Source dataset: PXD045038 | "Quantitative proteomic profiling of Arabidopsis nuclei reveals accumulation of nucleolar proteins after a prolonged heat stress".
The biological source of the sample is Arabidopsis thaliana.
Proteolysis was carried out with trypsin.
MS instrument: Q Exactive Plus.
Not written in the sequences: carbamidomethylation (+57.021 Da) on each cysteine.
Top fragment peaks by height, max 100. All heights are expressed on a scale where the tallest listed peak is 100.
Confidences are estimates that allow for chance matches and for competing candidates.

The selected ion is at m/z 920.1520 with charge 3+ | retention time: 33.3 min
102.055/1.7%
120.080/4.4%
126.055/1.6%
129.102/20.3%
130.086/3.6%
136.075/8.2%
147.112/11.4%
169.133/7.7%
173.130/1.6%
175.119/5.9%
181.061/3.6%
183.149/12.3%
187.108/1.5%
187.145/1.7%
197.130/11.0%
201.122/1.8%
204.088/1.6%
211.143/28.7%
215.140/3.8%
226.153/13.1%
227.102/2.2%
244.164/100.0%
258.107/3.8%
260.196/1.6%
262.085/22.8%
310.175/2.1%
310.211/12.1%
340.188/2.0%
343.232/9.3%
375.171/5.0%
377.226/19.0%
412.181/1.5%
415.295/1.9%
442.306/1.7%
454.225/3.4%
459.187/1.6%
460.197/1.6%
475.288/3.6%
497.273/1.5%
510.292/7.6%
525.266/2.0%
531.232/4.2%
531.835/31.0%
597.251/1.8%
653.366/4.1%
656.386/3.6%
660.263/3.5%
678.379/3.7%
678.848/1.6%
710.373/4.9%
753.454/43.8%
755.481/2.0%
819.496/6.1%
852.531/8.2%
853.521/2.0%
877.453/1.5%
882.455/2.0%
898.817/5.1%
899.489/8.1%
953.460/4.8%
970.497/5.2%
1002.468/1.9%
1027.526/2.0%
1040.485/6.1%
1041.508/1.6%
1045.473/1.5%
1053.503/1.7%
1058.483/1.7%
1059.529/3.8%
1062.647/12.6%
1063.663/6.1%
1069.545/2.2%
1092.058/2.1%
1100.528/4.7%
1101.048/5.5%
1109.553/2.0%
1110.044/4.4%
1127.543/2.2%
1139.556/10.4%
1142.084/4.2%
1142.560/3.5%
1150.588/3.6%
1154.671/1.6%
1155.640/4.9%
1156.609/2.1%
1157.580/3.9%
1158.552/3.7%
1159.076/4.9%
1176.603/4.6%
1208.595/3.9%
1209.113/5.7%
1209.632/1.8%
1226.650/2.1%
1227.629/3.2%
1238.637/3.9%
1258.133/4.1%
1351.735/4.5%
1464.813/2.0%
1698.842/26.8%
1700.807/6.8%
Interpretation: LPENAKM[Oxidation]EEVKATM[Oxidation]ENGVLTVVVPK
Reliability: 0.99
PTMs: oxidation on M7 and oxidation on M14
Intensity explained: 40%
Cleavages seen: 15 of 24
Observed mass: 2757.434 Da
Peak annotations: y2 = 244.164; b2 = 211.143; y1-H2O = 129.102; y2-H2O = 226.153; a2 = 183.149; y1 = 147.112; b10-H2O = 1139.556; y3 = 343.232; b9-H2O = 1040.485; b20-NH3 2+ = 1101.048; precursor-CH4SO 3+ = 898.817; b21 2+ = 1159.076; b20-H2O 2+ = 1100.528; b23 2+ = 1258.133; b6 = 653.366; b22 2+ = 1208.595; y1-NH3 = 130.086; b4 = 454.225; y24 3+ = 882.455; b3 = 340.188; b5 = 525.266; b20 2+ = 1109.553; b18 2+ = 1002.468; imm. E = 102.055; y4 = 442.306; b9 = 1058.483; b12 2+ = 678.848; y11 = 1154.671; PENA internal = 412.181; a5 = 497.273